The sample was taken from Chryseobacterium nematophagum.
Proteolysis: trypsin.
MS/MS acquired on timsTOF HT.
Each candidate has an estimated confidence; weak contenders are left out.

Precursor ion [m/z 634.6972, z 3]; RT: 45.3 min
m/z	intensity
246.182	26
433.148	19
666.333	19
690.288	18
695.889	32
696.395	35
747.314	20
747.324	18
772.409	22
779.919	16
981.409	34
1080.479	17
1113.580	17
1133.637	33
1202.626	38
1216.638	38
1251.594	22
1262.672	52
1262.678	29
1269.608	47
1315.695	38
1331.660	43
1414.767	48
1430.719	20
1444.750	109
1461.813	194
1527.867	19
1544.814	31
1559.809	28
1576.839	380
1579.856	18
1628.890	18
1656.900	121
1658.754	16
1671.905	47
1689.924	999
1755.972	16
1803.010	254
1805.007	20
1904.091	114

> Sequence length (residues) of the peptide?
The peptide is 16 residues long.

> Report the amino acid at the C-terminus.
Lysine [K].

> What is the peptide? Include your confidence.
VILDAKENIFRDIEVK
Probability: 99%

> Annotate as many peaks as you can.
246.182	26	y2
433.148	19	?
666.333	19	?
690.288	18	?
695.889	32	y11(2+)
696.395	35	y11(2+) 13C
747.314	20	?
747.324	18	?
772.409	22	?
779.919	16	y13-H2O(2+)
981.409	34	?
1080.479	17	?
1113.580	17	?
1133.637	33	y9
1202.626	38	?
1216.638	38	?
1251.594	22	?
1262.672	52	y10
1262.678	29	?
1269.608	47	?
1315.695	38	?
1331.660	43	?
1414.767	48	b12
1430.719	20	?
1444.750	109	?
1461.813	194	y12
1527.867	19	b13
1544.814	31	?
1559.809	28	y13-NH3
1576.839	380	y13
1579.856	18	?
1628.890	18	?
1656.900	121	b14
1658.754	16	?
1671.905	47	y14-H2O
1689.924	999	y14
1755.972	16	b15
1803.010	254	y15
1805.007	20	?
1904.091	114	?